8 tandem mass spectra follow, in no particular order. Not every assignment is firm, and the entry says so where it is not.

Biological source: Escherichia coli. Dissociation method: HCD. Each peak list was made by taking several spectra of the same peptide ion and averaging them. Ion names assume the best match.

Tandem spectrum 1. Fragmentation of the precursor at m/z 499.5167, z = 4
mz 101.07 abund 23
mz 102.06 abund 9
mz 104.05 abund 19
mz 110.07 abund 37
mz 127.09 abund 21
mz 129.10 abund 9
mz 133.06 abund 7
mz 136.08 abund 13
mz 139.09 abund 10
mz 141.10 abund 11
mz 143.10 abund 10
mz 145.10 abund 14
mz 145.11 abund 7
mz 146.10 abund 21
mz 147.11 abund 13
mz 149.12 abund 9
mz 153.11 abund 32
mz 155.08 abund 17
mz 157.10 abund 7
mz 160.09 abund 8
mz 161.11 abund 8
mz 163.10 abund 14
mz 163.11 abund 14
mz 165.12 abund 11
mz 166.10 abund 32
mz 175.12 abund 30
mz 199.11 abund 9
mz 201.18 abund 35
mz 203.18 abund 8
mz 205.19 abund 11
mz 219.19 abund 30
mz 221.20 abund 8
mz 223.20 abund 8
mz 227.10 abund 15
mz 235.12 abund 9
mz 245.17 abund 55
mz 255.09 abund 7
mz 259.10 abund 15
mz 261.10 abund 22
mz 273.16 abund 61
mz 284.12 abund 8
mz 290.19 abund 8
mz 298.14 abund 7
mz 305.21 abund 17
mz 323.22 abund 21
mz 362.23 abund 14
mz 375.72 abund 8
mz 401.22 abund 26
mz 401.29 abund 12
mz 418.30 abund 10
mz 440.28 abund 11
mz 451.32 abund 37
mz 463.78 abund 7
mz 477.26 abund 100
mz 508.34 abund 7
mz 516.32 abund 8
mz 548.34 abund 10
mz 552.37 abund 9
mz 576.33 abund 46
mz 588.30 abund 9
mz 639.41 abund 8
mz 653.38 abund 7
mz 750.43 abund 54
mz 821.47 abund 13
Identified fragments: 175.12 = y1; 401.29 = y3; 516.32 = y4; 653.38 = y5; 750.43 = y6; 375.72 = y6^2+; 821.47 = y7; 362.23 = b1; 477.26 = b2; 576.33 = b3; 548.34 = a3; 284.12 = internal GPE; 298.14 = internal PEA; 102.06 = imm E; 110.07 = imm H; 305.21 = cleaved tag
Top hit: [+304.2054]-GDVISDGPEAPHDILR - 0.99
Share of listed intensity explained: 33%
Cleavages seen: 9 of 15
Order not shown by the fragments: I4-E9

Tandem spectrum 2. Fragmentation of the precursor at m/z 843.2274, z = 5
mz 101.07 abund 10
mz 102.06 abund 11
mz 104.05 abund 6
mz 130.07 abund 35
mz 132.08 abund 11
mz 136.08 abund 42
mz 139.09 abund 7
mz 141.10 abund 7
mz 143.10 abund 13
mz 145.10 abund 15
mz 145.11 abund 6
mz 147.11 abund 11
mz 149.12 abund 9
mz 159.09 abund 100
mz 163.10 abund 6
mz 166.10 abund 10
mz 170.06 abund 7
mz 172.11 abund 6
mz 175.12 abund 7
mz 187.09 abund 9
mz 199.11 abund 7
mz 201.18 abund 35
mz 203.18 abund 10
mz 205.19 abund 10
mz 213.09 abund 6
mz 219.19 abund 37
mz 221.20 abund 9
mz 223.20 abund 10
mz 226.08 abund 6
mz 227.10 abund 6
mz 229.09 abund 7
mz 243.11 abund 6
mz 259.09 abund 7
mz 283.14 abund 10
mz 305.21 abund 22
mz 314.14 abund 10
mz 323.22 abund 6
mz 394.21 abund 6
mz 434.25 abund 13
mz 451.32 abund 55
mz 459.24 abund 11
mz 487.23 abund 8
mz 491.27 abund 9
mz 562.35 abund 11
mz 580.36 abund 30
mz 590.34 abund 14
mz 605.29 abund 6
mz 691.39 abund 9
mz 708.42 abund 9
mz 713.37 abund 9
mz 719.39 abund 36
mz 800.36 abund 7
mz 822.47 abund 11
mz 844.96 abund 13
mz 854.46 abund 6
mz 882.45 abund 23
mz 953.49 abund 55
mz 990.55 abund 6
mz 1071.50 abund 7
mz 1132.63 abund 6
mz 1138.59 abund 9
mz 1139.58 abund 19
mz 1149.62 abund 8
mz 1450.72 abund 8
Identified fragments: 451.32 = y1; 580.36 = y2; 708.42 = y3; 822.47 = y4; 1450.72 = y9; 434.25 = b1; 491.27 = b2; 590.34 = b3; 719.39 = b4; 882.45 = b5; 953.49 = b6; 1139.58 = b7; 1138.59 = b14^2+; 691.39 = y3-NH3; 562.35 = a3; 854.46 = a5; 199.11 = internal PT; 229.09 = internal NN; 243.11 = internal NQ; 283.14 = internal PGQ; 314.14 = internal PTD; 487.23 = internal PGQGF; 101.07 = imm Q; 102.06 = imm E; 136.08 = imm Y; 159.09 = imm W; 305.21 = cleaved tag
Top hit: [+304.2054]-EGVEYAWFNNVETK[+304.2054]PGQGFPTDWENQEK[+304.2054] - 0.90
Share of listed intensity explained: 59%
Cleavages seen: 13 of 27
Order not shown by the fragments: F8-K14, P15-F19, P20-E24

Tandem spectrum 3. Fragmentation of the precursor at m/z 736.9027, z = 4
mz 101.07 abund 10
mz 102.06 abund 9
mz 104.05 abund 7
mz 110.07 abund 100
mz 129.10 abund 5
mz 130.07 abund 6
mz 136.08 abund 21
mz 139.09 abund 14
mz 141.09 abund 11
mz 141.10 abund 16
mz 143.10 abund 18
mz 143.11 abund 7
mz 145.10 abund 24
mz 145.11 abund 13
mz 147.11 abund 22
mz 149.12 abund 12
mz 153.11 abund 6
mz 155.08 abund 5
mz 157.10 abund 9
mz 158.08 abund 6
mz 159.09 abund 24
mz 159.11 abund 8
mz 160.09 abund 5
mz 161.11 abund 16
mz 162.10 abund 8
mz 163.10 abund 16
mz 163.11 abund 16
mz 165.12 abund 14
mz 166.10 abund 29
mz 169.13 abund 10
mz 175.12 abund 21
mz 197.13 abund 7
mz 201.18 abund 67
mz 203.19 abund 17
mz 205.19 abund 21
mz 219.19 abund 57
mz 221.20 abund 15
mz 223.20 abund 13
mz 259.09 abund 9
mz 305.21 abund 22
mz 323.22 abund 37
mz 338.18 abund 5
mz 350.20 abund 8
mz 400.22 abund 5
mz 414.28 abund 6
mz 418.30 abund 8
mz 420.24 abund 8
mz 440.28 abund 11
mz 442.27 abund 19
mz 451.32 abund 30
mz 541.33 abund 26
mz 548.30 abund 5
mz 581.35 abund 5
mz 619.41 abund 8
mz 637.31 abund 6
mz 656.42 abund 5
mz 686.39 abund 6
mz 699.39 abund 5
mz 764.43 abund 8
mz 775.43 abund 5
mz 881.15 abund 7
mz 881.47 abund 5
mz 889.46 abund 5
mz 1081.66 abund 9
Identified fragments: 175.12 = y1; 1081.66 = y10; 541.33 = y10^2+; 442.27 = b1; 699.39 = b3; 350.20 = b3^2+; 581.35 = y5-NH3; 414.28 = a1; 889.46 = internal PDK[+304.2054]ED; 102.06 = imm E; 110.07 = imm H; 159.09 = imm W; 305.21 = cleaved tag
Top hit: [+304.2054]-HWAFEPDK[+304.2054]EDPVSSLGIRPR - 0.60; other - 0.40

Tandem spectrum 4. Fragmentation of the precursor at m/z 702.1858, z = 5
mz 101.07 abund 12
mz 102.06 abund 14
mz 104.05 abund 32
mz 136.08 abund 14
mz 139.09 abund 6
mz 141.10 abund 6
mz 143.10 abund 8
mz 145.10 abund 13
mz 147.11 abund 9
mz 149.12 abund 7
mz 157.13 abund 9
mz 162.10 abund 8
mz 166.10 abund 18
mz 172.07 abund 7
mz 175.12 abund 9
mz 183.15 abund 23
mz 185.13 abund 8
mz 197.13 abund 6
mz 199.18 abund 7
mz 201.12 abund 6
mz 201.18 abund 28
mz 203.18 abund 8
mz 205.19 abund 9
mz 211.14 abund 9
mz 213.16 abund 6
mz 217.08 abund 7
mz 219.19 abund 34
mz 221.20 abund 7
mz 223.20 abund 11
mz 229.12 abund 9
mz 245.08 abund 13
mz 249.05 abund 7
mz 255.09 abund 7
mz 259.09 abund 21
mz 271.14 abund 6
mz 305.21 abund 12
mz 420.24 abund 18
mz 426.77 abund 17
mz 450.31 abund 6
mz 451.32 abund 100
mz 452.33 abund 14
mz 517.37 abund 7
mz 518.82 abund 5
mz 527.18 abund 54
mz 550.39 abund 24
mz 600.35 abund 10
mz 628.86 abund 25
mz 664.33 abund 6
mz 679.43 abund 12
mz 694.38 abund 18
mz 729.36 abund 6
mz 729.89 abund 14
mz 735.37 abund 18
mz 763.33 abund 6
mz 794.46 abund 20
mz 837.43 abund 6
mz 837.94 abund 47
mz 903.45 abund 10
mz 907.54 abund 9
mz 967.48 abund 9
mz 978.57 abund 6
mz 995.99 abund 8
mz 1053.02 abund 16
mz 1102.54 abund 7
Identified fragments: 451.32 = y1; 550.39 = y2; 679.43 = y3; 794.46 = y4; 907.54 = y5; 978.57 = y6; 420.24 = b1; 426.77 = b2^2+; 518.82 = b4^2+; 600.35 = b5^2+; 628.86 = b6^2+; 694.38 = b7^2+; 729.89 = b8^2+; 837.94 = b10^2+; 903.45 = b11^2+; 967.48 = b12^2+; 995.99 = b13^2+; 1053.02 = b14^2+; 1102.54 = b15^2+; 157.13 = internal LA-CO; 172.07 = internal GN; 185.13 = internal LA; 201.12 = internal LD-CO; 213.16 = internal VL; 217.08 = internal TD; 229.12 = internal LD; 245.08 = internal DE; 271.14 = internal GNV; 101.07 = imm Q; 102.06 = imm E; 104.05 = imm M; 136.08 = imm Y; 305.21 = cleaved tag; 452.33 = y1 iso1
Top hit: [+304.2054]-DK[+304.2054]PSYGMATDMQGNVVLLALDEVK[+304.2054] - 0.99
Share of listed intensity explained: 60%
Cleavages seen: 19 of 23
Order not shown by the fragments: P3-S4, T9-D10, V16-L18

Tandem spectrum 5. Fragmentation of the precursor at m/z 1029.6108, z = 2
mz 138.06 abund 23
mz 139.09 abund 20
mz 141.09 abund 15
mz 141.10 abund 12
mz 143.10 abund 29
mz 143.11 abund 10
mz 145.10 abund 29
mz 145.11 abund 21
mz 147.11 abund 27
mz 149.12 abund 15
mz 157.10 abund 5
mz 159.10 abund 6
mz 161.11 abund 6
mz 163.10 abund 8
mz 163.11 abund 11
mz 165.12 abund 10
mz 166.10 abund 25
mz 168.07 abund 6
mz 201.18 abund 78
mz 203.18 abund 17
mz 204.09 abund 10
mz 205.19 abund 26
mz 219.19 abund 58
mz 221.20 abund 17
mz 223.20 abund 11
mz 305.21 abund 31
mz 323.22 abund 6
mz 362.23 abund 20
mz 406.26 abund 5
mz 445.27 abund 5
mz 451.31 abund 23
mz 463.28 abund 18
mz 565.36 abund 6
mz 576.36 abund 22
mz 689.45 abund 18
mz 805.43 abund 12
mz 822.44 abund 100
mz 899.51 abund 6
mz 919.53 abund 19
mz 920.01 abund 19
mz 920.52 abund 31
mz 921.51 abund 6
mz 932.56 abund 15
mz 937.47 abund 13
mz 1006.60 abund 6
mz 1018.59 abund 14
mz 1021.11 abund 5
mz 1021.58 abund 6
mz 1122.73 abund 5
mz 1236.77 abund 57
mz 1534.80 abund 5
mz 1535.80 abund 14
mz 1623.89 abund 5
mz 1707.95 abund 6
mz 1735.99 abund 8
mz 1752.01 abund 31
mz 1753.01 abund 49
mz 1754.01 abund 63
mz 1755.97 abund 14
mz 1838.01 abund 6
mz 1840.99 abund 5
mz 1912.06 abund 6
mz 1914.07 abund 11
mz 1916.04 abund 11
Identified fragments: 451.31 = y1; 565.36 = y2; 822.44 = y4; 937.47 = y5; 362.23 = b1; 463.28 = b2; 576.36 = b3; 689.45 = b4; 1236.77 = b6; 445.27 = b2-H2O; 305.21 = cleaved tag
Top hit: [+304.2054]-GTLIK[+304.2054]DPC[+57.0215]NK[+304.2054] - 0.99
Share of listed intensity explained: 26%
Cleavages seen: 8 of 9
Order not shown by the fragments: P7-C8

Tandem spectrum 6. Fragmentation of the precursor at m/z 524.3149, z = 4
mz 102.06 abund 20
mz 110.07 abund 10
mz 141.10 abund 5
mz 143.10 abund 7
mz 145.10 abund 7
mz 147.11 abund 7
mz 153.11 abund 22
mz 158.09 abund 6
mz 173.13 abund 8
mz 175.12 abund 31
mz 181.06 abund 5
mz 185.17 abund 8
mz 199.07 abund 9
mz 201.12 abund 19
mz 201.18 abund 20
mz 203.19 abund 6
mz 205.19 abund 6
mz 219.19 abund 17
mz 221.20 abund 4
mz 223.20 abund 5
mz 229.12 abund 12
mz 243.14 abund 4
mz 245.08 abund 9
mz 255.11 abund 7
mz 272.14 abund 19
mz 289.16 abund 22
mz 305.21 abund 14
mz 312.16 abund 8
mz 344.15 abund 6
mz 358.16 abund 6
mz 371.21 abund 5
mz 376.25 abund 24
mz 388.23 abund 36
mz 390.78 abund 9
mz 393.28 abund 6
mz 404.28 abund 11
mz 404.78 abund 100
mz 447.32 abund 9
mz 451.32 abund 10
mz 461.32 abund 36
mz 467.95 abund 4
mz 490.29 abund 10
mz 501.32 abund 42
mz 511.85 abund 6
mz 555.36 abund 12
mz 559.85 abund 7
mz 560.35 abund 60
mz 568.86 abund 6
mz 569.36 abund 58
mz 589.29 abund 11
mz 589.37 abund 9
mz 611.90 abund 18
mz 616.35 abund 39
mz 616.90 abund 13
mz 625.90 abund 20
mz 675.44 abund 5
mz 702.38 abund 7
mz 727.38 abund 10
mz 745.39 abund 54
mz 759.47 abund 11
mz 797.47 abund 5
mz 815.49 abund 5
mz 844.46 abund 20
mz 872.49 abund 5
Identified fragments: 175.12 = y1; 289.16 = y2; 388.23 = y3; 501.32 = y4; 616.35 = y5; 745.39 = y6; 844.46 = y7; 376.25 = b1; 404.78 = b2^2+; 461.32 = b3^2+; 569.36 = b5^2+; 625.90 = b6^2+; 675.44 = b7^2+; 797.47 = b9^2+; 158.09 = y1-NH3; 272.14 = y2-NH3; 371.21 = y3-NH3; 727.38 = y6-H2O; 560.35 = b5-H2O^2+; 616.90 = b6-H2O^2+; 173.13 = internal SL-CO; 201.12 = internal SL; 229.12 = internal VE; 243.14 = internal LE; 245.08 = internal ED; 344.15 = internal VED; 358.16 = internal EDL; 102.06 = imm E; 305.21 = cleaved tag
Top hit: [+304.2054]-AK[+304.2054]LESLVEDLVNR - 0.99
Share of listed intensity explained: 69%
Cleavages seen: 11 of 12
Order not shown by the fragments: E4-S5

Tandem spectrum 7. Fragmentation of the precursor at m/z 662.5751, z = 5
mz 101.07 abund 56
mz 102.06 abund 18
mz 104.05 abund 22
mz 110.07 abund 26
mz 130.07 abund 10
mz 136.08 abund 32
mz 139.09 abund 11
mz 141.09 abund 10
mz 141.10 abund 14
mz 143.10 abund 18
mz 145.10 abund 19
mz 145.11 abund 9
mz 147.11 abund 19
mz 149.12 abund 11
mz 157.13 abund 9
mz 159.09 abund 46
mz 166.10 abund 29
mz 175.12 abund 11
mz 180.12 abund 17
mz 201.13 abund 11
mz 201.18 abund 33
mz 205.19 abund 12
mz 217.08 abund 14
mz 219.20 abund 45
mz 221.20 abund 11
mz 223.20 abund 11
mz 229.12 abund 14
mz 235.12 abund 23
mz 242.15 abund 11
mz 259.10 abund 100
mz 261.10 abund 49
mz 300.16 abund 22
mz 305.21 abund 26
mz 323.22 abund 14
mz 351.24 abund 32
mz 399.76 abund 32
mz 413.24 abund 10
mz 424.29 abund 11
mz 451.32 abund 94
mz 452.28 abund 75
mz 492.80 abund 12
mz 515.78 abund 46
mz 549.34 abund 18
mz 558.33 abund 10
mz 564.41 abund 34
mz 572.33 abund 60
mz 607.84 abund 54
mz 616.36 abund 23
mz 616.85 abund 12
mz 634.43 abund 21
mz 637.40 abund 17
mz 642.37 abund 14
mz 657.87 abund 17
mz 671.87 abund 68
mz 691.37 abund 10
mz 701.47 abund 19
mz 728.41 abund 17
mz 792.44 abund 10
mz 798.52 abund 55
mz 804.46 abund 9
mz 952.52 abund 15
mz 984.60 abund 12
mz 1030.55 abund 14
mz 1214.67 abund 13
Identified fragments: 451.32 = y1; 564.41 = y2; 701.47 = y3; 351.24 = y3^2+; 798.52 = y4; 399.76 = y4^2+; 984.60 = y5; 492.80 = y5^2+; 549.34 = y6^2+; 642.37 = y8^2+; 691.37 = b3; 804.46 = b4; 1030.55 = b6; 515.78 = b6^2+; 572.33 = b7^2+; 1214.67 = b8; 607.84 = b8^2+; 671.87 = b9^2+; 728.41 = b10^2+; 792.44 = b11^2+; 558.33 = b2-H2O; 201.13 = internal DI-CO; 217.08 = internal SE; 229.12 = internal DI; 235.12 = internal PH; 242.15 = internal QL; 300.16 = internal LDA; 413.24 = internal ILDA; 101.07 = imm Q; 102.06 = imm E; 110.07 = imm H; 159.09 = imm W; 305.21 = cleaved tag
Top hit: [+304.2054]-DRDIPELAQLQSEILDAIWPHLK[+304.2054] - 0.99
Share of listed intensity explained: 56%
Cleavages seen: 15 of 22
Order not shown by the fragments: D1-D3, P5-E6, S12-L15, D16-A17

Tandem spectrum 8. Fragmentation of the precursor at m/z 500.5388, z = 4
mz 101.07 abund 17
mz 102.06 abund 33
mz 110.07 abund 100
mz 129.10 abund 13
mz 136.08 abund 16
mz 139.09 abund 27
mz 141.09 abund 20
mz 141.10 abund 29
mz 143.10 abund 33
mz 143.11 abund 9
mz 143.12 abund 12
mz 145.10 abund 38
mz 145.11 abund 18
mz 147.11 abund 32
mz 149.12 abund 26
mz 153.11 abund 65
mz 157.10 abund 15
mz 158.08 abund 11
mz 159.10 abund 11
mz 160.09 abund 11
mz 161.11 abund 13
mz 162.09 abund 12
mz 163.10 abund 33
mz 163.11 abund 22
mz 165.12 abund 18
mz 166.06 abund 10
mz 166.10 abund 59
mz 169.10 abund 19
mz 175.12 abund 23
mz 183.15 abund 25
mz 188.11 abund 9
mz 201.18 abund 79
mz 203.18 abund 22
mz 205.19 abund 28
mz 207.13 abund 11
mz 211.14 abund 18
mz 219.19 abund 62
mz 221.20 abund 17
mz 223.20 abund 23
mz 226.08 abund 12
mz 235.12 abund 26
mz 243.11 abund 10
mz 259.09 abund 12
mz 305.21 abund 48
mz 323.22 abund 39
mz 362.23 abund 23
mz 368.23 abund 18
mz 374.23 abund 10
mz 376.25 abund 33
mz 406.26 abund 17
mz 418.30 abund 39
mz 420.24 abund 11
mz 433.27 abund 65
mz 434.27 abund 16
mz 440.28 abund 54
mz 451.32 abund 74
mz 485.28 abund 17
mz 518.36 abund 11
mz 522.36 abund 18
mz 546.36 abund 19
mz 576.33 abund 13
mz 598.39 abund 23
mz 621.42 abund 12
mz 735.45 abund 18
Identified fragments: 451.32 = y1; 598.39 = y2; 735.45 = y3; 368.23 = y3^2+; 485.28 = y5^2+; 376.25 = b1; 433.27 = b2; 546.36 = b3; 518.36 = a3; 101.07 = imm Q; 102.06 = imm E; 110.07 = imm H; 305.21 = cleaved tag; 434.27 = b2 iso1
Top hit: [+304.2054]-AGLENQLPHHFK[+304.2054] - 0.99
Share of listed intensity explained: 29%
Cleavages seen: 7 of 11
Order not shown by the fragments: E4-L7, P8-H9